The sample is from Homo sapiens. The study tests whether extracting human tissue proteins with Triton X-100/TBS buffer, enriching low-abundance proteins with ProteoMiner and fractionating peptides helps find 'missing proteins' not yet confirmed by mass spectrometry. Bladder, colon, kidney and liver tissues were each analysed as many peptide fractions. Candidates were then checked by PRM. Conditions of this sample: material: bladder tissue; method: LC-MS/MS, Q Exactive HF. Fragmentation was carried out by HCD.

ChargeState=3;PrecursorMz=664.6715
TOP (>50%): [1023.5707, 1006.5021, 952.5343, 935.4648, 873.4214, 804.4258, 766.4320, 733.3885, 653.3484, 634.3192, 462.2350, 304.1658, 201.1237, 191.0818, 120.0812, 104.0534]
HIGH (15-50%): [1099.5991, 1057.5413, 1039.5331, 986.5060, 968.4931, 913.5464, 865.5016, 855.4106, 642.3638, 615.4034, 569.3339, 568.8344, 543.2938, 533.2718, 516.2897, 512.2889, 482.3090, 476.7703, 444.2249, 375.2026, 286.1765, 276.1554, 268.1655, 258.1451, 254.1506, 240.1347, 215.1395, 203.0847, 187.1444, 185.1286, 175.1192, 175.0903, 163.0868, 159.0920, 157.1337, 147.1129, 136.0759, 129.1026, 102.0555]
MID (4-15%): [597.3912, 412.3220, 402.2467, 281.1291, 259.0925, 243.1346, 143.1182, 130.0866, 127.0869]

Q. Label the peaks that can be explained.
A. y1 +K (147.1129) | y2 +E (276.1554) | y3 +W (462.2350) | y4 +A (533.2718) | y5 +T (634.3192) | y6 +V (733.3885) | y7 +A (804.4258) | y8 +M (935.4648) | y9 +A (1006.5021) | b2 +LA (185.1286) | b3 +T (286.1765) | b8 (873.4214) | b9 +I (986.5060) | b10 +A (1057.5413) | y1-H2O (129.1026) | y1-NH3 (130.0866) | y2-H2O (258.1451) | y3-H2O (444.2249) | b3-H2O (268.1655) | b8-H2O (855.4106) | b9-H2O (968.4931) | b10-H2O (1039.5331) | a2 (157.1337) | int. AM-CO (175.0903) | int. TL-CO (187.1444) | int. LS (201.1237) | int. AM (203.0847) | int. TL (215.1395) | int. EI (243.1346) | int. EE (259.0925) | Imm-E (102.0555) | Imm-M (104.0534) | Imm-W (159.0920)

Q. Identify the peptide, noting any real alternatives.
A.
1) LATLSEEEIAMAVTAWEK	0.99

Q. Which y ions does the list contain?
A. y1, y2, y3, y4, y5, y6, y7, y8 and y9.

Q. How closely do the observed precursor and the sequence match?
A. The m/z should be 664.6713 in theory, so the error is +0.3 ppm.

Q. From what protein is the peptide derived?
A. Methionine--tRNA ligase, cytoplasmic (MARS1, P56192), residues 225 to 242.